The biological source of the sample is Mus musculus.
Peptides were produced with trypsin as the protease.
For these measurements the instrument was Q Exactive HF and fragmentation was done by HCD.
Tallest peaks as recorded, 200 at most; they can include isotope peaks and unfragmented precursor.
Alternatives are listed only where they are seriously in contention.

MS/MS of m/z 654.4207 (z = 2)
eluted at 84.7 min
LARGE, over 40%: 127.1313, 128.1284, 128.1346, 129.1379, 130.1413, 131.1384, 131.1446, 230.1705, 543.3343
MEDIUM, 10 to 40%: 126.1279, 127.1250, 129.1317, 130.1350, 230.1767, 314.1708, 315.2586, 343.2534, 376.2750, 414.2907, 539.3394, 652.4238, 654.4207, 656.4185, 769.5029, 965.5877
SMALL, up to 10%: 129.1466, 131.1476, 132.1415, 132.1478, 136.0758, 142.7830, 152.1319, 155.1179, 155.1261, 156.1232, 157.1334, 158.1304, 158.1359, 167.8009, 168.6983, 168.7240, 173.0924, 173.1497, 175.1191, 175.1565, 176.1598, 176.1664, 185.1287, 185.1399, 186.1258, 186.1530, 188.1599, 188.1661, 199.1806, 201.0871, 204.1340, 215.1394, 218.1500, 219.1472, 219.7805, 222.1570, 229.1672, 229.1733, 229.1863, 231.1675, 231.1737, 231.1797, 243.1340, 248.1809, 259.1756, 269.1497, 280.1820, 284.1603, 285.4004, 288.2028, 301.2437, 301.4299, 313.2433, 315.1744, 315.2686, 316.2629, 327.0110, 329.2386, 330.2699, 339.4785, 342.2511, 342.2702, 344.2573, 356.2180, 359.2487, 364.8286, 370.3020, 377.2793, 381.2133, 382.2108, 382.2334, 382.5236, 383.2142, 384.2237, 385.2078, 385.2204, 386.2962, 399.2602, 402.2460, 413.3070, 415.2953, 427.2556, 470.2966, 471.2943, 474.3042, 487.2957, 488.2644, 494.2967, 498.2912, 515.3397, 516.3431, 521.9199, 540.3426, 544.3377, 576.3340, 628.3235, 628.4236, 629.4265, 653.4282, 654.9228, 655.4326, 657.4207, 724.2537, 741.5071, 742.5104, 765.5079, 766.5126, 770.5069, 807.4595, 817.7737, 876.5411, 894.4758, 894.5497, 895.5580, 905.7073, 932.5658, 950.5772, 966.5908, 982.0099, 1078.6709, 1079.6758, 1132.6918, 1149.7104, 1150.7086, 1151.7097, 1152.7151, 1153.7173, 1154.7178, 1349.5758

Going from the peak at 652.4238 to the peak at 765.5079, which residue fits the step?
The spacing comes out at 113.0841. That corresponds to leucine or isoleucine (L/I), residue mass 113.0841.

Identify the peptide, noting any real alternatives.
(tmt)-IAELIYK(tmt), almost certain

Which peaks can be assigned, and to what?
126.1279 [tag reporter], 127.1250 [tag reporter], 127.1313 [tag reporter], 128.1284 [tag reporter], 128.1346 [tag reporter], 129.1317 [tag reporter], 129.1379 [tag reporter], 130.1350 [tag reporter], 130.1413 [tag reporter], 131.1384 [tag reporter], 131.1446 [tag reporter], 131.1476 [tag reporter], 132.1415 [tag reporter+i], 132.1478 [tag reporter+i], 136.0758 [immonium Y], 173.0924 [AE-CO internal], 201.0871 [AE internal], 215.1394 [EL-CO internal], 230.1705 [intact tag], 231.1737 [intact tag+i], 243.1340 [EL internal], 314.1708 [AEL internal], 315.1744 [AEL internal+i], 315.2586 [a_1], 316.2629 [a_1+i], 343.2534 [b_1], 344.2573 [b_1+i], 356.2180 [ELI internal], 359.2487 [y_1-NH3], 376.2750 [y_1], 377.2793 [y_1+i], 386.2962 [a_2], 414.2907 [b_2], 415.2953 [b_2+i], 427.2556 [AELI internal], 515.3397 [a_3], 516.3431 [a_3+i], 539.3394 [y_2], 540.3426 [y_2+i], 543.3343 [b_3], 544.3377 [b_3+i], 628.4236 [a_4], 629.4265 [a_4+i], 652.4238 [y_3], 653.4282 [y_3+i], 654.4207 [precursor(2+)], 654.9228 [precursor(2+)+i], 656.4185 [b_4], 657.4207 [b_4+i], 741.5071 [a_5], 742.5104 [a_5+i], 765.5079 [y_4], 766.5126 [y_4+i], 769.5029 [b_5], 770.5069 [b_5+i], 876.5411 [y_5-H2O], 894.5497 [y_5], 895.5580 [y_5+i], 932.5658 [b_6], 965.5877 [y_6], 966.5908 [y_6+i]

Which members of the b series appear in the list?
b1, b2, b3, b4, b5 and b6.

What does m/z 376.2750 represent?
Identity of m/z 376.2750: y_1 - the last residue (K), charge 1+.

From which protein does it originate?
cGMP-dependent 3',5'-cyclic phosphodiesterase (Pde2a, Q922S4), residues 821 to 827; the same sequence is also encoded elsewhere (other genes: 1).